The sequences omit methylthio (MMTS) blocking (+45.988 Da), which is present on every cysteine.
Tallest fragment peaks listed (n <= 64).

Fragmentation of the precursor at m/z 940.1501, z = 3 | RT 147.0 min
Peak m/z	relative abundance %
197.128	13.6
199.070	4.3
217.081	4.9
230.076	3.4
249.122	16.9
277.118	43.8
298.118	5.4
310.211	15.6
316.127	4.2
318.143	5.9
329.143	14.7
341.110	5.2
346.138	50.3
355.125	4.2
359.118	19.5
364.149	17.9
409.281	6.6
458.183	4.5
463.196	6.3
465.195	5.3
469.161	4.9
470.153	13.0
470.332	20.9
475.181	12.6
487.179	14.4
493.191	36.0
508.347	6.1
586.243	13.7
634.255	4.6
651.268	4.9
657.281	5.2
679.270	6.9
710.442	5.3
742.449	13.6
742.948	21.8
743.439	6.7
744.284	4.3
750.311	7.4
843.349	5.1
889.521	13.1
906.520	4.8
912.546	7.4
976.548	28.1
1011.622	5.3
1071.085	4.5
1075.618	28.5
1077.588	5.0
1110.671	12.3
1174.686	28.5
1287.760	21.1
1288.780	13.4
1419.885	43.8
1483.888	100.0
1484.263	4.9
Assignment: DTFEWAQENDVPVIVVSSGM[+15.9949]KPIIK [99%]
Molecular formula: C127H200N30O40S
Calculated monoisotopic mass: 2817.4259 Da
Precursor mass error: +0.9 ppm
Share of listed intensity explained: 84%
Bond coverage: 13 of 24
Protein: Polyol phosphate phosphatase PYP1 (PYP1, P53981)
Residues: 82-106
Taxon: Saccharomyces cerevisiae
Measured neutral mass: 2817.428 Da
Order not shown by the fragments: D1-T2, Q7-E8, N9-V11, P12-V13, S18-K21, P22-K25
Ion assignments: 470.332 is y4, 889.521 is y8, 976.548 is y9, 1075.618 is y10, 1174.686 is y11, 1287.760 is y12, 1483.888 is y14, 742.449 is y14++, 906.520 is y17++, 217.081 is b2, 364.149 is b3, 493.191 is b4, 679.270 is b5, 750.311 is b6, 912.546 is y9-CH4SO, 1011.622 is y10-CH4SO, 1419.885 is y14-CH4SO, 199.070 is b2-H2O, 346.138 is b3-H2O, 475.181 is b4-H2O, 465.195 is a4, 197.128 is int(VP), 230.076 is int(ND), 249.122 is int(TF), 277.118 is int(FE), 298.118 is int(EW-H2O), 310.211 is int(PVI), 316.127 is int(EW), 329.143 is int(AQE), 341.110 is int(END-H2O), 359.118 is int(END), 409.281 is int(VPVI), 463.196 is int(FEW), 487.179 is int(QEND), 508.347 is int(PVIVV), 742.948 is y14++ isotope

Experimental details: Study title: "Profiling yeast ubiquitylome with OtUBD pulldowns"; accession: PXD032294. The sample was taken from Saccharomyces cerevisiae. Sample details: material: whole cell lysate, affinity pulldown eluate; medium: YPD; time: mid-exponential phase. Proteolytic enzyme: trypsin. Data acquired on Q Exactive.